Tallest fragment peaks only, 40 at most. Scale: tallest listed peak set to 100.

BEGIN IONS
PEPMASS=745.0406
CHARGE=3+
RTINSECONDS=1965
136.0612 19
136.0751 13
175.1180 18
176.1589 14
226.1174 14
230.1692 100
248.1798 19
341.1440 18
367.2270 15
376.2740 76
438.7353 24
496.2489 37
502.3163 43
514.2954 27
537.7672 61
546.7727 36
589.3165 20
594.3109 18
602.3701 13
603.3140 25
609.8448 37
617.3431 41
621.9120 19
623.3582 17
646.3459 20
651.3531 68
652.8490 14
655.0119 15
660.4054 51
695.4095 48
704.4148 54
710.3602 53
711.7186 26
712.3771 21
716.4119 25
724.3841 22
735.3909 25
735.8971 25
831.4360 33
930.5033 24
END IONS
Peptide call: (+229.16)-HFHPQDTIVDVDGS(+79.97)K(+229.16)
Confidence in the match: very high
Modifications: a TMT 6/10/11-plex tag on the N-terminus, phosphorylation on S14 and a TMT 6/10/11-plex tag on K15
Chemical formula: C90[13C]8H152N23[15N]2O32P
Precursor mass error: +0.8 ppm
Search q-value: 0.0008
Protein: DAHP synthase related protein (CA_C0892, Q97KM5)
Neutral mass: 2232.100 Da
Stretches of unproven order: P4-Q5, V11-S14
Identified fragments: 226.1174 is int PQ | 230.1692 is whole tag | 341.1440 is int PQD | 367.2270 is b1 | 376.2740 is y1 | 438.7353 is b5²⁺ | 496.2489 is b6²⁺ | 502.3163 is y3-H3PO4 | 514.2954 is b2 | 537.7672 is b7-H2O²⁺ | 546.7727 is b7²⁺ | 594.3109 is b8-H2O²⁺ | 603.3140 is b8²⁺ | 617.3431 is y4-H3PO4 | 623.3582 is a3 | 651.3531 is b3 | 652.8490 is b9²⁺ | 710.3602 is b10²⁺ | 712.3771 is precursor-H3PO4³⁺ | 716.4119 is y5-H3PO4 | 831.4360 is y6-H3PO4 | 930.5033 is y7-H3PO4

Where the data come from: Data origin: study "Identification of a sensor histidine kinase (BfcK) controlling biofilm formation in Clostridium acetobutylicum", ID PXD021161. Species sampled: Clostridium acetobutylicum. Experimental condition: medium: P2 fermentation medium. The digestion used trypsin. Spectra were acquired by HCD fragmentation; the instrument was Q Exactive.